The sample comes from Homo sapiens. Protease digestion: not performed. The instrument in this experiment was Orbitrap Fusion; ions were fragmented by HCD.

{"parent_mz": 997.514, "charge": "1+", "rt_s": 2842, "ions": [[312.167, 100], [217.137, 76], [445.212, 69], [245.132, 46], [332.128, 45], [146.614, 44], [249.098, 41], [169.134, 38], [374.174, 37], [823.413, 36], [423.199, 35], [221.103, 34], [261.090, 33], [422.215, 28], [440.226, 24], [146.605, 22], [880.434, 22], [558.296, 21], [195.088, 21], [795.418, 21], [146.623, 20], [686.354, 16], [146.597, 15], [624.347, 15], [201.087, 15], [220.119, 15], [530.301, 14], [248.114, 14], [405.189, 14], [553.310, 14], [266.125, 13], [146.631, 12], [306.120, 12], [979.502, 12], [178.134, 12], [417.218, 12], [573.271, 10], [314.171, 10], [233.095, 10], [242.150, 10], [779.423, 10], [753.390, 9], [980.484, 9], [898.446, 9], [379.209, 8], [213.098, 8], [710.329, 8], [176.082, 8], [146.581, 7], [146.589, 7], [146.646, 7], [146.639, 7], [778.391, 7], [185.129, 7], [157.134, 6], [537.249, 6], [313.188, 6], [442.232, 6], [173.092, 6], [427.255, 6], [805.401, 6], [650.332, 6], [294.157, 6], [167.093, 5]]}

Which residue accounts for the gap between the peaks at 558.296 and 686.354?
The residue matching the gap of 128.058 is glutamine (Q), residue mass 128.059.

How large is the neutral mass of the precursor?
996.507 Da, where the mass equals 1 times (m/z − 1.00728).

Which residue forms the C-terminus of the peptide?
Valine, V.

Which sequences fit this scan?
1. IMEAIQHGV | 99%

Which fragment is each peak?
ion	m/z
y_3+	312.167
y_4+	440.226
y_5+	553.310
y_6+	624.347
y_7+	753.390
b_2+	245.132
b_3+	374.174
b_4+	445.212
b_5+	558.296
b_6+	686.354
b_7+	823.413
b_8+	880.434
y_3-H2O+	294.157
y_4-H2O+	422.215
y_4-NH3+	423.199
b_7-H2O+	805.401
a_2+	217.137
a_4+	417.218
a_5+	530.301
a_7+	795.418
precursor-H2O+	979.502
precursor-NH3+	980.484
internal AI-CO	157.134
internal HG-CO	167.093
internal EA-CO	173.092
internal AI	185.129
internal HG	195.088
internal EA	201.087
internal ME-CO	233.095
internal IQ	242.150
internal ME	261.090
internal QH	266.125
internal AIQ	313.188
internal EAI	314.171
internal MEA	332.128
internal IQH	379.209
internal EAIQ	442.232

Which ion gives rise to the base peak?
m/z 312.167 is due to y_3+, that is, the last 3 residues (HGV), charge 1+.

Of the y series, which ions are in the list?
y3, y4, y5, y6 and y7.

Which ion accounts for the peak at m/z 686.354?
The ion b_6+ accounts for m/z 686.354: the first 6 residues (IMEAIQ), charge 1+.